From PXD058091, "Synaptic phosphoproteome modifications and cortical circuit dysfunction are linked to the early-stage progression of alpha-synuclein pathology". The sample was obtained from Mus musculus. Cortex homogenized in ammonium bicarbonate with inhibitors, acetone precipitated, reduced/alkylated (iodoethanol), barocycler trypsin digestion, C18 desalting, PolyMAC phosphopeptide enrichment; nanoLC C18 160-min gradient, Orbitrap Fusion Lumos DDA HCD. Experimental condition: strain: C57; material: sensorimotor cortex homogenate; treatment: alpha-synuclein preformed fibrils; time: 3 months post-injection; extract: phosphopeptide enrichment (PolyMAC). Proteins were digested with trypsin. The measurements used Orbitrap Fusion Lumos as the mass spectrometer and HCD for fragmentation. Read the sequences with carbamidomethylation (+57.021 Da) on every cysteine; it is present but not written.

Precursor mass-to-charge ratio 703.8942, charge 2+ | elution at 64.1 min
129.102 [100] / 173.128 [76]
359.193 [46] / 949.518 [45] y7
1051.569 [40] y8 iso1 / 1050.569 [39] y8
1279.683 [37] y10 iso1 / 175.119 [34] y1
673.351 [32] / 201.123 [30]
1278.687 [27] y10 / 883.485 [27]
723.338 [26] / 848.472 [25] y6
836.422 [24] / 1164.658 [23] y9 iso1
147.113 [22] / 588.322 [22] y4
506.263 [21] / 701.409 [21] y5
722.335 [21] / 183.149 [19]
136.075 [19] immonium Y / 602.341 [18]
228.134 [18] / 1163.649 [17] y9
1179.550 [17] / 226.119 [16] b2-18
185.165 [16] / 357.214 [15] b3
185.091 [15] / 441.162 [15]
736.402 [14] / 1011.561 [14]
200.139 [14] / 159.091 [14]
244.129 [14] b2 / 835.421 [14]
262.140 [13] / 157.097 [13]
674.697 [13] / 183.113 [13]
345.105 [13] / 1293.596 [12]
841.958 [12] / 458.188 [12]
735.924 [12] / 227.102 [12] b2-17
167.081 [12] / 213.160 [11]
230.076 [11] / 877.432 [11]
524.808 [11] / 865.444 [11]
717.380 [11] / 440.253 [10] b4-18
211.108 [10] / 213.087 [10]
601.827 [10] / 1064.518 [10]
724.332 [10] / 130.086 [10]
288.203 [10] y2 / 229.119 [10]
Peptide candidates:
- KDLTTFLYHLR (prob. 0.99)
Mods: none
Molecular formula: C66H103N17O17
Theoretical neutral mass: 1405.7718 Da
Share of listed intensity explained: 33%
Cleavages seen: 9 of 10
Source protein: Solute carrier family 12 member 5 (Slc12a5, Q91V14)
Residues: 896-906
Organism: Mus musculus
Precursor neutral mass: 1405.774 Da
Order not shown by the fragments: Y8-H9